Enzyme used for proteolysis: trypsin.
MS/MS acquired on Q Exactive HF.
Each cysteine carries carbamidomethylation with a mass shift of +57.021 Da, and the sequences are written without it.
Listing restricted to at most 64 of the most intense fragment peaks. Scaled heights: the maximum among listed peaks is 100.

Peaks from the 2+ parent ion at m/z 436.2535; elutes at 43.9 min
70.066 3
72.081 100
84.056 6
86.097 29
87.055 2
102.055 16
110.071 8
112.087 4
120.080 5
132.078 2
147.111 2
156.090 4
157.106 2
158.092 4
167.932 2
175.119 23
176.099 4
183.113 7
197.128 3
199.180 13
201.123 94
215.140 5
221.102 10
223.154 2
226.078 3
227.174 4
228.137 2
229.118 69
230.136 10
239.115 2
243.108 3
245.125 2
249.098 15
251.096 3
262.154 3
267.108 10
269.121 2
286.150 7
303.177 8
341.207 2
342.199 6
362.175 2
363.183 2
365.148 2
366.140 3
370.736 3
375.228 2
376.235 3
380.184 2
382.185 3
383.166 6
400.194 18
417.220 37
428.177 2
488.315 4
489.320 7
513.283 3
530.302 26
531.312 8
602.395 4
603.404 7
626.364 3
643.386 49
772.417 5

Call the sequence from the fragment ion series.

Precursor neutral mass is 870.492 Da (m/z 436.2535, charge state 2+).

y series read C-terminus first; origin at water plus a proton (19.018):
y1 175.119: +156.101 = R
y2 303.177: +128.058 = Q
y3 417.220: +114.043 = N
y4 530.302: +113.082 = L/I
y5 643.386: +113.084 = L/I
The gap from the last y ion to the whole peptide (MH+) is 228.11, which corresponds to possibly D + L/I, or E + V (order not shown)

In the b series, reading runs from the N-terminus and begins at a proton (1.007):
b2 229.118: +228.111 = possibly D + L/I, or E + V, or M + P (order not shown)
b3 342.199: +113.081 = L/I

Together the steps give [gap 228.111]LLNQR, with each open stretch written as its mass. L stands for leucine or isoleucine, which have the same mass.

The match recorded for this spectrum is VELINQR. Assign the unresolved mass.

228.111 = VE (calculated 228.111)
Total: 870.492 Da calculated, 870.492 Da from the precursor.

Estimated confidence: 0.99
Fragment matches: 72.08 -> imm. V, 86.10 -> imm. L/I, 87.06 -> imm. N, 102.06 -> imm. E, 112.09 -> imm. R-NH3, 157.11 -> y1-H2O, 158.09 -> y1-NH3, 175.12 -> y1, 199.18 -> internal-LI-CO, 201.12 -> a2, 227.17 -> internal-LI, 229.12 -> b2, 243.11 -> internal-NQ, 286.15 -> y2-NH3, 303.18 -> y2, 342.20 -> b3, 400.19 -> y3-NH3, 417.22 -> y3, 513.28 -> y4-NH3, 530.30 -> y4, 626.36 -> y5-NH3, 643.39 -> y5